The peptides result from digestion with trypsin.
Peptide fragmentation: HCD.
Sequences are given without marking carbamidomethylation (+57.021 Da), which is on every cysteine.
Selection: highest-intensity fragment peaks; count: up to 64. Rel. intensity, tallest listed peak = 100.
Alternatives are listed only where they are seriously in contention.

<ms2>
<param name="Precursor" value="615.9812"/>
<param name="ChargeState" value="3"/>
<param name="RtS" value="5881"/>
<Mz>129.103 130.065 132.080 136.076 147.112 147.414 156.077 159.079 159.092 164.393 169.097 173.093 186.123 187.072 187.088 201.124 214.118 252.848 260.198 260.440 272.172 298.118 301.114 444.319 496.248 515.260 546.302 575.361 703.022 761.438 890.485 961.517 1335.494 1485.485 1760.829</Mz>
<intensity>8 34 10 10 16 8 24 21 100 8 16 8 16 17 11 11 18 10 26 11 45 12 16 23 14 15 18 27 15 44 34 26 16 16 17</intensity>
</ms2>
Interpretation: GENVEGLWAEWMALIK
Confidence in the match: confident
Could also be: nothing close
PTMs: none
Mass error: +4.7 ppm
Bond coverage: 9 of 15
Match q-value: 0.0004
Neutral mass: 1844.922 Da
Order not shown by the fragments: G1-E2, V4-W8, A13-L14
Labelled peaks: 147.112 (y1 +K) | 260.198 (y2 +I) | 444.319 (y4 +AL) | 575.361 (y5 +M) | 761.438 (y6 +W) | 890.485 (y7 +E) | 961.517 (y8 +A) | 187.072 (b2 +GE) | 301.114 (b3 +N) | 129.103 (y1-H2O) | 159.079 (a2) | 186.123 (NV-CO internal) | 214.118 (NV internal) | 159.092 (W immonium)